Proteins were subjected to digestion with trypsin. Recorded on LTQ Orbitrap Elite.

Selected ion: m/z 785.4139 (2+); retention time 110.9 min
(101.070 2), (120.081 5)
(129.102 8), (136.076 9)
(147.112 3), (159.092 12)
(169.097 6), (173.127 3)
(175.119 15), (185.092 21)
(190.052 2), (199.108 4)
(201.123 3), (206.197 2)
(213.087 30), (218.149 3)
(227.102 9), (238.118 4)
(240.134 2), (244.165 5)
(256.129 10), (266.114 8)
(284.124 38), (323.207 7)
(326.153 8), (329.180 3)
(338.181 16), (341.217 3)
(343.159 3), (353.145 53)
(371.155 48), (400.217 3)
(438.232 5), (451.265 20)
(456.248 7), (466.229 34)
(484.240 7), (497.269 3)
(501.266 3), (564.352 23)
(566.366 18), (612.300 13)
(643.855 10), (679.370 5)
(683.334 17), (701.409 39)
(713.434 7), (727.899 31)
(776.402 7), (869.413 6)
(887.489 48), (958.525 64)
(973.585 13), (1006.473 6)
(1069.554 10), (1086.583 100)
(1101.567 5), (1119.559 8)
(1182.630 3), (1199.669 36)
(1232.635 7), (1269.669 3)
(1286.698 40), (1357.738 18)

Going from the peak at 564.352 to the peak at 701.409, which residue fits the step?
A residue mass of 137.059, that of histidine (H), matches the observed gap of 137.057.

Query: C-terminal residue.
R = arginine.

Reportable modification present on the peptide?
Nope.

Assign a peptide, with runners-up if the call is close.
DPASIQAWHLLYR (prob. 99%)

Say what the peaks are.
y1 (175.119) | y2 (338.181) | y3 (451.265) | y4 (564.352) | y5 (701.409) | y6 (887.489) | y7 (958.525) | y8 (1086.583) | y9 (1199.669) | y10 (1286.698) | y10++ (643.855) | y11 (1357.738) | y11++ (679.370) | y12++ (727.899) | b2 (213.087) | b3 (284.124) | b4 (371.155) | b5 (484.240) | b6 (612.300) | b7 (683.334) | b8 (869.413) | b9 (1006.473) | b10 (1119.559) | b11 (1232.635) | y8-NH3 (1069.554) | y9-NH3 (1182.630) | y10-NH3 (1269.669) | b3-H2O (266.114) | b4-H2O (353.145) | b5-H2O (466.229) | a2 (185.092) | a3 (256.129) | a4 (343.159) | a5 (456.248) | precursor-H2O++ (776.402) | PA internal (169.097) | SI-CO internal (173.127) | SI internal (201.123) | SIQ internal (329.180) | ASIQ internal (400.217) | PASIQ internal (497.269) | imm(Q) (101.070) | imm(Y) (136.076) | imm(W) (159.092)